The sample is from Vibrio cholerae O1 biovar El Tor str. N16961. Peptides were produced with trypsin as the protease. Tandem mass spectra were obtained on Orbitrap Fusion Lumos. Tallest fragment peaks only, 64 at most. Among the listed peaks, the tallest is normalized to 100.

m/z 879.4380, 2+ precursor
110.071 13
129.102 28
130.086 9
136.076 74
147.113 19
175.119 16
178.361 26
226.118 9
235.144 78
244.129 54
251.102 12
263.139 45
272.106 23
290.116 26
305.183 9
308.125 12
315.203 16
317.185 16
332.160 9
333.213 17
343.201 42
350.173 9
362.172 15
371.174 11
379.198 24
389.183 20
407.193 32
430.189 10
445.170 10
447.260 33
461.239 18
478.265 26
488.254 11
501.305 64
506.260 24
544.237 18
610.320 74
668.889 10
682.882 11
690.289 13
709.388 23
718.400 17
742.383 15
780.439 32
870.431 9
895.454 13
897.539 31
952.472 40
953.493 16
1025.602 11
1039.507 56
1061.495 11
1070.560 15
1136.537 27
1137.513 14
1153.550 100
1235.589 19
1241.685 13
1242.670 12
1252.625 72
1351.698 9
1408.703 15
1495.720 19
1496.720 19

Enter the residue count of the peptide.
A total of 17 residues.

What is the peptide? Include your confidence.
{"VYSGVVNSGDAVYNSVK": 0.99}

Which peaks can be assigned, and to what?
y11+ (1153.550) | a2+ (235.144) | y5+ (610.320) | imm Y (136.076) | y12+ (1252.625) | y10+ (1039.507) | int SGV (244.129) | b2+ (263.139) | y9+ (952.472) | y4+ (447.260) | b4+ (407.193) | y1-H2O+ (129.102) | y11-NH3+ (1136.537) | a5+ (478.265) | a4+ (379.198) | b5+ (506.260) | y6+ (709.388) | b4-H2O+ (389.183) | y12-NH3+ (1235.589) | y15+ iso1 (1496.720) | y1+ (147.113) | y15+ (1495.720) | y3+ (333.213) | y3-H2O+ (315.203) | y14+ (1408.703) | y8+ (895.454) | int YS (251.102) | int YSG (308.125) | b5-H2O+ (488.254) | precursor-H2O++ (870.431) | y13+ (1351.698) | b3-H2O+ (332.160) | b3+ (350.173) | int SGV-H2O (226.118) | y1-NH3+ (130.086)
Further peaks fit a co-eluting peptide: GMTVQNTGAPISVPVGTK (2+), giving b3+ (290.116) | y3+ (305.183) | y5+ (501.305) | y9+ (897.539) | y11+ (1025.602)